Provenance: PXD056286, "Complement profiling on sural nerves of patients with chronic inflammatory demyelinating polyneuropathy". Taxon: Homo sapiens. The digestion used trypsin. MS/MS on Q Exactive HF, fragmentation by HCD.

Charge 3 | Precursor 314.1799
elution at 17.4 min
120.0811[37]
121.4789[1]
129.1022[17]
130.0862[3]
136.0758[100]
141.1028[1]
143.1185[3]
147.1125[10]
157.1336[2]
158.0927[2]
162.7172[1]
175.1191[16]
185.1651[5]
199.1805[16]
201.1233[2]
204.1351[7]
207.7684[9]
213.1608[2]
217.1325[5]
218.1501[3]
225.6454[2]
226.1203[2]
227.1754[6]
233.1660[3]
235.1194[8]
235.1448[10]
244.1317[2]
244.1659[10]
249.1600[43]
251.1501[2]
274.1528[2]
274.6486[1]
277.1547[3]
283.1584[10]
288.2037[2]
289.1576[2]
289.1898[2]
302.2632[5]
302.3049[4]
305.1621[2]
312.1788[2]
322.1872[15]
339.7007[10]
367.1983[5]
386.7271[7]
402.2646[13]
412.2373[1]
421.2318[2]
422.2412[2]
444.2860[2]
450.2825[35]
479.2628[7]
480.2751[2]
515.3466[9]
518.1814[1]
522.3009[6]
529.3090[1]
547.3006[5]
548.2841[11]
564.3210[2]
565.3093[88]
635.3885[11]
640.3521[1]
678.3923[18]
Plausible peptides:
#1 VYLN[Deamidated]KFR, probability 0.99
Error: +0.1 ppm
Intensity explained: 67%
Bond coverage: 6 of 6
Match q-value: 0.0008
From protein: Collagen alpha-3(VI) chain (COL6A3, P12111)
Residues: 1932-1938
Taxon: Homo sapiens
Interpreted peaks:
136.0758: imm. Y
565.3093: y_4+
249.1600: int. YL-CO
120.0811: imm. F
450.2825: y_3+
678.3923: y_5+
175.1191: y_1+
322.1872: y_2+
548.2841: y_4-NH3+
339.7007: y_5++
235.1448: a_2+
283.1584: y_4++
217.1325: y_3-NH3++
547.3006: y_4-H2O+
277.1547: int. YL
421.2318: y_6++
244.1317: int. N[Deamidated]K
225.6454: y_3++
305.1621: y_2-NH3+
158.0927: y_1-NH3+
274.6486: y_4-NH3++